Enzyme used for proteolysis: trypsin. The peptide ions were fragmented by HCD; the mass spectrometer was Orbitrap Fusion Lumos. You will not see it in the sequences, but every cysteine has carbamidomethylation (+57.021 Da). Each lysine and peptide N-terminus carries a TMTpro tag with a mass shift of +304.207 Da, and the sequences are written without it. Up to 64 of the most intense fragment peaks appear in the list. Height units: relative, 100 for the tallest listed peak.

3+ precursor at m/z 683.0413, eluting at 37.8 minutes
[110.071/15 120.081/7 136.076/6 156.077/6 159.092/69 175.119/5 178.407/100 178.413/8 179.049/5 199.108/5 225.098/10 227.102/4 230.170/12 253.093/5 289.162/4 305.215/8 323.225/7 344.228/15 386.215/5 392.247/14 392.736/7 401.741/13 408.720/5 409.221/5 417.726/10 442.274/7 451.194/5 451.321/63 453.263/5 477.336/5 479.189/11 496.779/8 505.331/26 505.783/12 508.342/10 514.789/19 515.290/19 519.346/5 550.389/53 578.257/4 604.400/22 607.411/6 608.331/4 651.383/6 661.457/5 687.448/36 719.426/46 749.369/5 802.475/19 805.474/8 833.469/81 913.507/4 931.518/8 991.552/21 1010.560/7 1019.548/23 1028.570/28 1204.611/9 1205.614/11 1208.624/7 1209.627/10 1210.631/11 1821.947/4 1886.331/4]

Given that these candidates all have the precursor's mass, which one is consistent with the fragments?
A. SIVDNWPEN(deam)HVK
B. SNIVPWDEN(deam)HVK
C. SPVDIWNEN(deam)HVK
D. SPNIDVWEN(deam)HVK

A, that is, SIVDNWPEN(deam)HVK. Matched b and y fragment ions: 16 for A, 9 for B, 9 for C and 9 for D.

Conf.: 99%
Peaks accounted for: imm H at 110.071, imm W at 159.092, internal PE-CO at 199.108, internal N(deam)H-CO at 225.098, internal PE at 227.102, internal N(deam)H at 253.093, intact tag at 305.215, y3++ at 344.228, b1 at 392.247, y4++ at 401.741, y1 at 451.321, a2 at 477.336, internal PEN(deam)H at 479.189, b2 at 505.331, y6-H2O++ at 505.783, y6++ at 514.789, y6++ isotope at 515.290, y2 at 550.389, internal PEN(deam)HV at 578.257, b3 at 604.400, y3 at 687.448, b4 at 719.426, b10++ at 749.369, y4 at 802.475, a5 at 805.474, b5 at 833.469, y5-H2O at 913.507, y5 at 931.518, a6 at 991.552, y6-H2O at 1010.560, b6 at 1019.548, y6 at 1028.570